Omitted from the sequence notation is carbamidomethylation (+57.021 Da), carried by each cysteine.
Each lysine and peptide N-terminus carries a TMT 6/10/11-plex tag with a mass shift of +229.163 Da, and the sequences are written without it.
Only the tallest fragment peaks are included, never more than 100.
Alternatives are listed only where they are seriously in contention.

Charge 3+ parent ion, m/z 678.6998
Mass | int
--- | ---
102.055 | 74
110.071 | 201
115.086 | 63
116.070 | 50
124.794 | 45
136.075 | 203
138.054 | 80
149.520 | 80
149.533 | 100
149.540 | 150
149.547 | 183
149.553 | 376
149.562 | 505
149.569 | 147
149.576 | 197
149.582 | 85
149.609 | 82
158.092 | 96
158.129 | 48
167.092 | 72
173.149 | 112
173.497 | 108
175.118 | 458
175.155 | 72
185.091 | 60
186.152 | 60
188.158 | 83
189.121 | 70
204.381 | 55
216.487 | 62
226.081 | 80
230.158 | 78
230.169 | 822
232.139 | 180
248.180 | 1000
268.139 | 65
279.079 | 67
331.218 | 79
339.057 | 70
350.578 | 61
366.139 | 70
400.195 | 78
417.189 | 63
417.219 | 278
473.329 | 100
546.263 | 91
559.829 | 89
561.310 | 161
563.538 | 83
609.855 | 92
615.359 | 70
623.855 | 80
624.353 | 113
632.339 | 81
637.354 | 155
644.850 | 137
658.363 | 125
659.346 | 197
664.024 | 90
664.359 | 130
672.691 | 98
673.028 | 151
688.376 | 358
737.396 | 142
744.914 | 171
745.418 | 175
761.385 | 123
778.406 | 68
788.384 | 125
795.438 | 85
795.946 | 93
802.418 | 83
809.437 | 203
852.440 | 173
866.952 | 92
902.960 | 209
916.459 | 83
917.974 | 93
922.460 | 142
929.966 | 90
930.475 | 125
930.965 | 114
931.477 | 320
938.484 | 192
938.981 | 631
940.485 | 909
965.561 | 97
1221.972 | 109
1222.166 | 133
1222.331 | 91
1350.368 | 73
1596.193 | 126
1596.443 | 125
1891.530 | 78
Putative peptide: TTEAEKQELENQR
Posterior probability: 0.99
Mods: only the fixed ones | Chemical formula: C79[13C]8H146N22[15N]2O31 | Theoretical neutral mass: 2033.0795 Da | Error: -0.9 ppm | Backbone bonds with an ion: 10 of 12
Peak assignments: y1 +R at 175.118, y3 +NQ at 417.219, y4 +E at 546.263, y5 +L at 659.346, y6 +E at 788.384, y7 +Q at 916.459, y8 2+ +K at 637.354, y10 2+ +AE at 737.396, y12 2+ +TE at 852.440, b1 +T at 331.218, b3 +TE at 561.310, b4 +A at 632.339, b5 +E at 761.385, b6 2+ +K at 559.829, b7 2+ +Q at 623.855, b8 2+ +E at 688.376, b9 2+ +L at 744.914, b10 2+ +E at 809.437, b12 2+ +NQ at 930.475, y1-NH3 at 158.092, y3-NH3 at 400.195, prec-H2O 3+ at 672.691, prec-NH3 3+ at 673.028, immonium E at 102.055, whole tag at 230.169, b7 2+ isotope at 624.353, b9 2+ isotope at 745.418

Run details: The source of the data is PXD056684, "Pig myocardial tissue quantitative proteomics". Taxon: Sus scrofa domesticus. Experimental condition: strain: Large White; material: myocardial tissue. Protein digestion was performed with trypsin. How were the spectra acquired? On Orbitrap Fusion, using HCD.